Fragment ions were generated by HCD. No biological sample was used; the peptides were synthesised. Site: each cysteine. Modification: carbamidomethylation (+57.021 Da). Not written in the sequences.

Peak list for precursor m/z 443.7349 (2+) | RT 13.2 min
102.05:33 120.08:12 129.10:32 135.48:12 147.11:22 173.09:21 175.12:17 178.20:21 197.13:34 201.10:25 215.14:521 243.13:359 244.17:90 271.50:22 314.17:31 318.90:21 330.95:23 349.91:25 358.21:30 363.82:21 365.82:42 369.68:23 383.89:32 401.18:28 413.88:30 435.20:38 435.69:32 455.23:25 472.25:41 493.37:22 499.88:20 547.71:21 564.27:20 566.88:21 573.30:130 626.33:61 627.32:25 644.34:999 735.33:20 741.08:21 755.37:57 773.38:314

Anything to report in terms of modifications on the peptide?
No modification to report.

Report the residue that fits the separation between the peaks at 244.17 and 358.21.
Spacing 114.04 -> asparagine (N), residue mass 114.04.

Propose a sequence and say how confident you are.
LEATNNPK
Certainty: 0.99

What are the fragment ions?
| m/z | ion |
|---|---|
| 644.34 | y6 |
| 215.14 | a2 |
| 243.13 | b2 |
| 773.38 | y7 |
| 573.30 | y5 |
| 244.17 | y2 |
| 626.33 | y6-18 |
| 755.37 | y7-18 |
| 472.25 | y4 |
| 102.05 | imm E |
| 129.10 | y1-18 |
| 314.17 | b3 |
| 358.21 | y3 |
| 401.18 | internal-ATNN |
| 455.23 | y4-17 |
| 147.11 | y1 |
| 173.09 | internal-AT |

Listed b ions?
b2 and b3.